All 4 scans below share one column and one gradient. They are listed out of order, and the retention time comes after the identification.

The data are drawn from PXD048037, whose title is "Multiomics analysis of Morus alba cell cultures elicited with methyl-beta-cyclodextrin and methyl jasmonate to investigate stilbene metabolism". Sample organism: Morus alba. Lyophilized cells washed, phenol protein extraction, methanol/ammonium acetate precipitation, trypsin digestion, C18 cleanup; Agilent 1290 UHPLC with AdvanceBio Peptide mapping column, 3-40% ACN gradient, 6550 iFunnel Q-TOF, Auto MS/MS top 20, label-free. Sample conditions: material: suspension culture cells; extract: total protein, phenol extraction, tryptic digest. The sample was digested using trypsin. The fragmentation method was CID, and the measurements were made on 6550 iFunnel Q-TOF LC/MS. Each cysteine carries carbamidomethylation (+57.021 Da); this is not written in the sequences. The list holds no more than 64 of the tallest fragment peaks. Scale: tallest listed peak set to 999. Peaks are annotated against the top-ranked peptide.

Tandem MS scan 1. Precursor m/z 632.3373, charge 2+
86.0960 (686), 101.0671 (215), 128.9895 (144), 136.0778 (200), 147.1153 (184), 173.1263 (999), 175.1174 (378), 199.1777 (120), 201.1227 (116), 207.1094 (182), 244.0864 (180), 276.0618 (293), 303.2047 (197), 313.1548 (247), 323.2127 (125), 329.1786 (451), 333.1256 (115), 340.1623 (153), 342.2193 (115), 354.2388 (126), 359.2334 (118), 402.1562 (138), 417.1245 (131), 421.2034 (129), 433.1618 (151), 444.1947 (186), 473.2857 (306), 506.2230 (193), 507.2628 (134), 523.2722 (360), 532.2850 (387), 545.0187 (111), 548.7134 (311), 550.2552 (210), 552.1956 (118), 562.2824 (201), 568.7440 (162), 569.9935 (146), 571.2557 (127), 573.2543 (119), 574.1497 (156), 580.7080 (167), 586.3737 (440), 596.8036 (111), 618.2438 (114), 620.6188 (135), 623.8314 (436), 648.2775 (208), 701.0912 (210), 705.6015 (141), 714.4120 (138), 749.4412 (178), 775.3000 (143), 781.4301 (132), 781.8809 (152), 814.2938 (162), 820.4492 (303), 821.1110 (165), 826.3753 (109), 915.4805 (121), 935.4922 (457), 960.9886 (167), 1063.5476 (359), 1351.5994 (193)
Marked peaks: 175.12 is y1 +R; 359.23 is y3 +AI; 473.29 is y4 +N; 586.37 is y5 +I; 749.44 is y6 +Y; 935.49 is y8 +DA; 1063.55 is y9 +Q; 532.29 is y9 2+; 201.12 is b2 +SI; 329.18 is b3 +Q; 342.22 is y3-NH3; 523.27 is y9-H2O 2+; 173.13 is a2; 623.83 is precursor-NH3 2+; 86.10 is imm. L/I; 136.08 is imm. Y
Candidate: SIQDAYINAIR [confident]
Eluted at 57.5 min

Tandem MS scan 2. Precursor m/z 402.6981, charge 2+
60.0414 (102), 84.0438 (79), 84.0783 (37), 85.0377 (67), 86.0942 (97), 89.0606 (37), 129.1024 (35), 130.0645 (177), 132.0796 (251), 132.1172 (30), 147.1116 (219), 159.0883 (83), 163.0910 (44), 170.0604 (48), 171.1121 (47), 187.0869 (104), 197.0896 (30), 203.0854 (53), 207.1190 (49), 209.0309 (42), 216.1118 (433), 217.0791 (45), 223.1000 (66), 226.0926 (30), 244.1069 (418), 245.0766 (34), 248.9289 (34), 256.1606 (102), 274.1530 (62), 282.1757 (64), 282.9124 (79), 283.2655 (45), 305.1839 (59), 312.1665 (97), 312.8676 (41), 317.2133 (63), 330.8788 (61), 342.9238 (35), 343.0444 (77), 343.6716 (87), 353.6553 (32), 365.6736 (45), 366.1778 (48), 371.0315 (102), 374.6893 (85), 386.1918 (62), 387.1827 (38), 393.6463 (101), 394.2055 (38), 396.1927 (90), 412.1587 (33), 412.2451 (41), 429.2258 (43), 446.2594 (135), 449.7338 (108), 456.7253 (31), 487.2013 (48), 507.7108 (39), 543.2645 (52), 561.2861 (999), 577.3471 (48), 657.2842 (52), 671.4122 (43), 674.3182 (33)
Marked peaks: 147.11 is y1 +K; 317.21 is y3 +GI; 446.26 is y4 +E; 561.29 is y5 +D; 244.11 is b2 +GW; 129.10 is y1-H2O; 365.67 is y6-NH3 2+; 216.11 is a2; 171.11 is int(GI); 217.08 is int(DE-CO); 245.08 is int(DE); 84.04 is imm. E-H2O; 86.09 is imm. L/I
Candidate: GWDEGIK [probable]
Eluted at 30.1 min

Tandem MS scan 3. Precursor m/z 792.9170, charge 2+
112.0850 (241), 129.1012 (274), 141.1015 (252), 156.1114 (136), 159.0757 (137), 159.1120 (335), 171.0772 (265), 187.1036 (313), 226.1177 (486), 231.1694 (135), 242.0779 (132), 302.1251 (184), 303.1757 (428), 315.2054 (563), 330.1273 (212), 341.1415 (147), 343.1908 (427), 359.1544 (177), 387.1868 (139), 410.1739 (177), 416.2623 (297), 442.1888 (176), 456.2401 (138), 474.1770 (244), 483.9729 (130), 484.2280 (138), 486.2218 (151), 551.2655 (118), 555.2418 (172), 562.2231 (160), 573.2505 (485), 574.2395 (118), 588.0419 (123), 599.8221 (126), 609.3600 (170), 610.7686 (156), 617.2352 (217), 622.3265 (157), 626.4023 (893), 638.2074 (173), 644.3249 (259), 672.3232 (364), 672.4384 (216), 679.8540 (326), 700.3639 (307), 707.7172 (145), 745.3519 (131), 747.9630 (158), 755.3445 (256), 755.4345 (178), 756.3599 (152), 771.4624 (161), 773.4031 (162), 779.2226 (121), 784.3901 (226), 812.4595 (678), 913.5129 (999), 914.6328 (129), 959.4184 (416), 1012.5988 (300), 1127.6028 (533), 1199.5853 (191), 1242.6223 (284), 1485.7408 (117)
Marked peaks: 303.18 is y2 +QR; 416.26 is y3 +I; 626.40 is y5 +PL; 755.43 is y6 +E; 812.46 is y7 +G; 913.51 is y8 +T; 1012.60 is y9 +V; 1127.60 is y10 +D; 1242.62 is y11 +D; 1485.74 is y14 +SGV; 343.19 is b4; 573.25 is b6 +DD; 672.32 is b7 +V; 959.42 is b10 +TGE; 609.36 is y5-NH3; 226.12 is b3-H2O; 555.24 is b6-H2O; 755.34 is b8-H2O; 159.11 is a2; 644.32 is a7; 784.39 is precursor-NH3 2+; 159.08 is int(TG); 330.13 is int(VDD); 359.15 is int(SGVD); 387.19 is int(VTGE); 112.09 is imm. R-NH3
Candidate: VSGVDDVTGEPLIQR [confident]
Eluted at 54.4 min

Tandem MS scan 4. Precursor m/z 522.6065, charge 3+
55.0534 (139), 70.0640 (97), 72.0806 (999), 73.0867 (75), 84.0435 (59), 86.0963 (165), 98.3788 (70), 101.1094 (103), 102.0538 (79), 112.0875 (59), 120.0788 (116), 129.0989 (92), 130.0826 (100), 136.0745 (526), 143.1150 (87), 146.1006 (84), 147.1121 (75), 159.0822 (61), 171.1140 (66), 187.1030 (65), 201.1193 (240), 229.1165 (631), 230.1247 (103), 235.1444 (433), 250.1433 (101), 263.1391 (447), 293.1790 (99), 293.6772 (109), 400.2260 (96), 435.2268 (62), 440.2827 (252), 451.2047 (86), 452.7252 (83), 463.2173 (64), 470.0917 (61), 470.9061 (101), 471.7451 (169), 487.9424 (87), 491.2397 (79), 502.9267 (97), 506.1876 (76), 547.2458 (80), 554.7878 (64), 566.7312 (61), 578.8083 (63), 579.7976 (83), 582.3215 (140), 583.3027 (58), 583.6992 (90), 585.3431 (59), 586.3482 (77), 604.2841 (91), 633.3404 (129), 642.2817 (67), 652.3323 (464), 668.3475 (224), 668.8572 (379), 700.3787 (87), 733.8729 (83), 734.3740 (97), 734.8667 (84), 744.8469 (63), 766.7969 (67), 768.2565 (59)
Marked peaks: 400.23 is y4; 585.34 is y6 +GK; 293.18 is y6 2+; 700.38 is y7 +D; 471.75 is y9 2+ +EI; 578.81 is y11 2+ +DV; 652.33 is y12 2+ +F; 435.23 is y12 3+; 733.87 is y13 2+ +Y; 263.14 is b2 +VY; 235.14 is a2; 229.12 is int(VE); 70.06 is imm. P; 72.08 is imm. V; 84.04 is imm. E-H2O; 86.10 is imm. L/I; 102.05 is imm. E; 112.09 is imm. R-NH3; 120.08 is imm. F; 136.07 is imm. Y; 734.37 is y13 2+ isotope
Candidate: VYFDVEIDGKPAGR [confident]
Eluted at 59.0 min